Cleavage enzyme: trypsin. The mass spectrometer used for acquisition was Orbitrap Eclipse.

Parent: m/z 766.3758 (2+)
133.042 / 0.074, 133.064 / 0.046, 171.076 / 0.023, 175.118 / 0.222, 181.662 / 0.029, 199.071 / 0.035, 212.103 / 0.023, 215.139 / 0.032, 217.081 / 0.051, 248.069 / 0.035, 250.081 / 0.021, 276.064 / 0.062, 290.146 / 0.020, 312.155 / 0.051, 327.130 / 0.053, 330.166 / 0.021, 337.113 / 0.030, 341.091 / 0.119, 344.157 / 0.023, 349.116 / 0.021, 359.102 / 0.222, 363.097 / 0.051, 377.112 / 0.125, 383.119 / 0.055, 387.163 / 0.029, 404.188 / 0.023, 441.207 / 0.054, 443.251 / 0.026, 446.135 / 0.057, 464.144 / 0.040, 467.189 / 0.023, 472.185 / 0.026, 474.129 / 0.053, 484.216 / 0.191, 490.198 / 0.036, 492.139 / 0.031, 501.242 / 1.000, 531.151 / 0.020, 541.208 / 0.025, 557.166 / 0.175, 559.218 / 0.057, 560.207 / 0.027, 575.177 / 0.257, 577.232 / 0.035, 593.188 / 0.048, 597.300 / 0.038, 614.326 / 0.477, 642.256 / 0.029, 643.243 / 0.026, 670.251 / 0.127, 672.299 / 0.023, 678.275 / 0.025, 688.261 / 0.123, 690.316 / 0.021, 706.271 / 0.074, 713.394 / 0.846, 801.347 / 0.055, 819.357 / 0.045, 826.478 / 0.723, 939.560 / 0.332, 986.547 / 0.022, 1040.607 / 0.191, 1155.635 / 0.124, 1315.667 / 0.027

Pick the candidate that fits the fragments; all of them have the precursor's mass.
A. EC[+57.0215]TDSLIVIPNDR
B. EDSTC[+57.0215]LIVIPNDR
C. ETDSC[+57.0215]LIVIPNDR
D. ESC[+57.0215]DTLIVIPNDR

Best fit: D

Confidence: near certain
Fragment matches:
mz,ion
175.118,y1+
290.146,y2+
404.188,y3+
501.242,y4+
614.326,y5+
713.394,y6+
826.478,y7+
939.560,y8+
1040.607,y9+
1155.635,y10+
1315.667,y11+
217.081,b2+
377.112,b3+
492.139,b4+
593.188,b5+
706.271,b6+
819.357,b7+
387.163,y3-NH3+
484.216,y4-NH3+
597.300,y5-NH3+
199.071,b2-H2O+
359.102,b3-H2O+
474.129,b4-H2O+
575.177,b5-H2O+
688.261,b6-H2O+
801.347,b7-H2O+
349.116,a3+
464.144,a4+
678.275,a6+
212.103,internal PN
215.139,internal TL
248.069,internal SC[+57.0215]
276.064,internal C[+57.0215]D
312.155,internal DTL-H2O
327.130,internal PND
330.166,internal DTL
363.097,internal SC[+57.0215]D
443.251,internal DTLI
490.198,internal C[+57.0215]DTL
133.042,Imm-C(cam)